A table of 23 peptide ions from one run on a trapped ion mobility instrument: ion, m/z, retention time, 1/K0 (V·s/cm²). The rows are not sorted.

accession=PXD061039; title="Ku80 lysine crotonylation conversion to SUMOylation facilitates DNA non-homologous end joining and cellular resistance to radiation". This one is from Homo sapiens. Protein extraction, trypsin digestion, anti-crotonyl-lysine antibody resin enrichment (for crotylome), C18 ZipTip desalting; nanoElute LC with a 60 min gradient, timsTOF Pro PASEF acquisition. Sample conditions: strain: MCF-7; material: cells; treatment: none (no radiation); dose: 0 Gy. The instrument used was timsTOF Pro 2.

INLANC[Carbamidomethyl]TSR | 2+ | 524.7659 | 8.9 min | 0.856
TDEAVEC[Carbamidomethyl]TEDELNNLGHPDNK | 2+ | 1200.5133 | 38.8 min | 1.277
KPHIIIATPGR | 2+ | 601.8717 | 9.1 min | 0.924
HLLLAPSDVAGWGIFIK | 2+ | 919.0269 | 78.2 min | 1.181
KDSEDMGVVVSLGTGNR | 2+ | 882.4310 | 31.7 min | 1.088
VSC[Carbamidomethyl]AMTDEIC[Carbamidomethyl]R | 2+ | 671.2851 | 18.0 min | 0.956
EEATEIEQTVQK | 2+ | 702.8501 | 16.2 min | 0.974
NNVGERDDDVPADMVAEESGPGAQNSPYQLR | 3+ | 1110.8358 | 43.1 min | 1.042
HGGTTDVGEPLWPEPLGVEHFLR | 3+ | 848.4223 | 66.8 min | 0.980
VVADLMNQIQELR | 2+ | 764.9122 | 60.3 min | 1.048
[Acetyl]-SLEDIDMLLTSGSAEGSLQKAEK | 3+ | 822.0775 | 40.0 min | 0.994
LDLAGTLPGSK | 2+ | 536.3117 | 34.2 min | 0.880
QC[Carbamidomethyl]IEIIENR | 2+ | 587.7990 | 21.8 min | 0.922
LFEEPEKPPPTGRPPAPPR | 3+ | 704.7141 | 20.8 min | 0.910
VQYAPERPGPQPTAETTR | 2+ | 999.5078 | 11.5 min | 1.192
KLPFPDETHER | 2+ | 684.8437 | 12.2 min | 0.985
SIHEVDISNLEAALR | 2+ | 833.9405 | 54.3 min | 1.084
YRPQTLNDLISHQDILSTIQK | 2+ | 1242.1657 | 57.4 min | 1.314
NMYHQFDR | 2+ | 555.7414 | 7.3 min | 0.888
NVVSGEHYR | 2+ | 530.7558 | 0.5 min | 0.877
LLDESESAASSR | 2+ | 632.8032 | 9.8 min | 0.933
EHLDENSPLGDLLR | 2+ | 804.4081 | 49.0 min | 1.064
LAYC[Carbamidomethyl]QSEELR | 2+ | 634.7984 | 15.5 min | 0.938